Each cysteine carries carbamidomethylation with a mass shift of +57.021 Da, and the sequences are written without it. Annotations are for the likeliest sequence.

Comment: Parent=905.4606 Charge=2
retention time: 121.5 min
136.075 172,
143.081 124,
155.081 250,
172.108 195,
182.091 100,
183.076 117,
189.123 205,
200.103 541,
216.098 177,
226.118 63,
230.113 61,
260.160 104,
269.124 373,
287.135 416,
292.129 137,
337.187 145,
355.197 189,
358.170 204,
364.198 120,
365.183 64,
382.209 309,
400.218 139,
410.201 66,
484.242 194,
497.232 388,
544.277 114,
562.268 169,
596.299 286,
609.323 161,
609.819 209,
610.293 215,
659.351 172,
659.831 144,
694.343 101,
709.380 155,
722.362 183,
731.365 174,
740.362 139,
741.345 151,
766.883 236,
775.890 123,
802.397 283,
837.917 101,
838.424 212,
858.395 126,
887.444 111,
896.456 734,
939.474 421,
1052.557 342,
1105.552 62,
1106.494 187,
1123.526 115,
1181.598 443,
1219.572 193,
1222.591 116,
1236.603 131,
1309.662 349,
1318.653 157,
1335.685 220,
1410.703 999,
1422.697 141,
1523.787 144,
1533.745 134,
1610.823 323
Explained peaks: 189.12 (y2 +AV), 260.16 (y3 +A), 838.42 (y9), 939.47 (y10 +T), 1052.56 (y11 +L), 1181.60 (y12 +E), 1309.66 (y13 +Q), 1410.70 (y14 +T), 1523.79 (y15 +I), 1610.82 (y16 +S), 200.10 (b2 +QA), 287.14 (b3 +S), 400.22 (b4 +I), 1123.53 (b10), 1236.60 (b11 +I), 1335.69 (b12 +V), 1422.70 (b13 +S), 182.09 (b2-H2O), 183.08 (b2-NH3), 269.12 (b3-H2O), 382.21 (b4-H2O), 484.24 (b5-NH3), 740.36 (b7-H2O), 741.35 (b7-NH3), 1106.49 (b10-NH3), 1219.57 (b11-NH3), 1318.65 (b12-NH3), 1533.75 (b15-NH3), 172.11 (a2), 896.46 (parent-H2O^2+), 143.08 (internal AA), 216.10 (internal SGA), 230.11 (internal TQ)
Candidate peptides:
1. QASITQELTEIVSGAAAV with a sodium ion in place of a proton (+21.982 Da); the site is not settled: 90%
Protein: ATP synthase gamma chain (atpG, P0ABA8)

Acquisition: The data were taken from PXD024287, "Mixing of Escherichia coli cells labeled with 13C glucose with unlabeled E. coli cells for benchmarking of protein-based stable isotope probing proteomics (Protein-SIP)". The sample is from Escherichia coli. Benchmark for protein-based stable isotope probing (Protein-SIP) algorithms. Escherichia coli was grown to near-complete labeling on M9 glucose in which 1% or 10% of the glucose was single-carbon (13C2) or fully labeled (13C1-6) 13C glucose, in triplicate cultures. Labeled cells were then mixed with unlabeled cells at fixed ratios (50% to 99% unlabeled) to test quantification of partial labeling. The sample: strain: K-12; material: cell pellet; medium: M9 minimal medium with glucose. Protease: trypsin. MS2 spectra: HCD, acquired on Q Exactive Plus.